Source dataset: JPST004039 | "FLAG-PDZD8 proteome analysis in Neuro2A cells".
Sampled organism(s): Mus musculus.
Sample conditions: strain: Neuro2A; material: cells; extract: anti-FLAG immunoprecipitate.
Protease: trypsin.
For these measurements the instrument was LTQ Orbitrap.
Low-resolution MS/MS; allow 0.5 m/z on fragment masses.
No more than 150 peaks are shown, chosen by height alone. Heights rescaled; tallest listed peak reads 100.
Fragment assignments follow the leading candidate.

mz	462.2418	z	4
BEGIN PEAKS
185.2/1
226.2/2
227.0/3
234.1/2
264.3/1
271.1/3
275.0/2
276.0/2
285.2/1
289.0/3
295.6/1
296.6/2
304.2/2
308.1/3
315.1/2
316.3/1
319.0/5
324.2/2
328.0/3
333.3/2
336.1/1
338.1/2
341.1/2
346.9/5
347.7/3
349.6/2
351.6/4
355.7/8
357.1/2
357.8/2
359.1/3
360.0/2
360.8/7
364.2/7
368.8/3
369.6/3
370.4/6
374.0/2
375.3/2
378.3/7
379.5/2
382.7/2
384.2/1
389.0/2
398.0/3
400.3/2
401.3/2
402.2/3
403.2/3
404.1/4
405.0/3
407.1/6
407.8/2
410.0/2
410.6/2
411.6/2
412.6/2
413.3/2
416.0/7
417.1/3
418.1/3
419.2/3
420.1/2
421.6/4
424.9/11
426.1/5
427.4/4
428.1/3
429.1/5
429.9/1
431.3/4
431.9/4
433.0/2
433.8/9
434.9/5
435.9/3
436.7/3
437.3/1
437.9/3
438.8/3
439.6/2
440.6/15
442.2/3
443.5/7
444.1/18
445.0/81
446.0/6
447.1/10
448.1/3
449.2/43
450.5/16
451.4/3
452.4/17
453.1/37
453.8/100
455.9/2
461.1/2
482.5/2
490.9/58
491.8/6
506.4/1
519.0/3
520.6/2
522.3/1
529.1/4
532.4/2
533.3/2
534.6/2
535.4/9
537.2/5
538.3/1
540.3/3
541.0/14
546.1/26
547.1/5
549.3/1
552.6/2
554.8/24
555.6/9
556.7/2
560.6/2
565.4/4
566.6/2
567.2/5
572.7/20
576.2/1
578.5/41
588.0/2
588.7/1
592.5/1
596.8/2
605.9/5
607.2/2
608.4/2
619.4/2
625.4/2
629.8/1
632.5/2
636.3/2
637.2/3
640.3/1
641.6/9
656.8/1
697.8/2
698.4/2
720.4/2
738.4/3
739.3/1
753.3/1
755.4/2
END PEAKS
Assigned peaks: 424.9 (b7-H2O++), 433.8 (b7++), 440.6 (y7++), 452.4 (y3+), 490.9 (y8++), 554.8 (y9++), 578.5 (y14+++), 637.2 (b5+), 641.6 (b11++), 738.4 (b6+), 739.3 (b6+ isotope)
Likeliest peptide: ILH[Carbamidomethyl]ESTQTDKALYNR
Est. probability: 30%
Next best: [Carbamidomethyl]-ILHESTQTDKALYNR (confidence 30%); ILHE[Carbamidomethyl]STQTDKALYNR (confidence 15%); other (confidence 25%)
Precursor neutral mass: 1844.938 Da